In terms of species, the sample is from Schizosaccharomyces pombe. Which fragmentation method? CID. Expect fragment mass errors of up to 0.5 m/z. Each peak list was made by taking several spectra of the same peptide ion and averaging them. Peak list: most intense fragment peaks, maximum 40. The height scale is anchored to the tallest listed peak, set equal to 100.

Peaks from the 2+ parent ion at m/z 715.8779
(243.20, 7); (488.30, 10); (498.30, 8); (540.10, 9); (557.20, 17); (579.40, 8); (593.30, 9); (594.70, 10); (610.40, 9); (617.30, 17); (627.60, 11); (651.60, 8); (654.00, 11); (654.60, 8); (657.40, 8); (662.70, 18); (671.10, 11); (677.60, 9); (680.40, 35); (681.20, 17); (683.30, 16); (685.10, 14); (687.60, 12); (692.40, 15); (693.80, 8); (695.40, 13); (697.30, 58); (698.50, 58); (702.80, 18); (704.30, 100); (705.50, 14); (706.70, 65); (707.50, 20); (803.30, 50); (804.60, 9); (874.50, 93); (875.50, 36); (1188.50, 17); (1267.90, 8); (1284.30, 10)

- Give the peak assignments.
  488.30 [y4] | 617.30 [y5] | 704.30 [y6] | 803.30 [y7] | 874.50 [y8] | 1188.50 [y11] | 594.70 [y11 2+] | 557.20 [b5] | 540.10 [b5-NH3] | 706.70 [precursor-H2O 2+] | 875.50 [y8 13C]

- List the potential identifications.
  LESNIAVSENNIK
Confidence: 99%

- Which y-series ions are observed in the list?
  y4, y5, y6, y7, y8 and y11.

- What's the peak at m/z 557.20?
  The peak at m/z 557.20 comes from b5, that is, the first 5 residues (LESNI), charge 1+.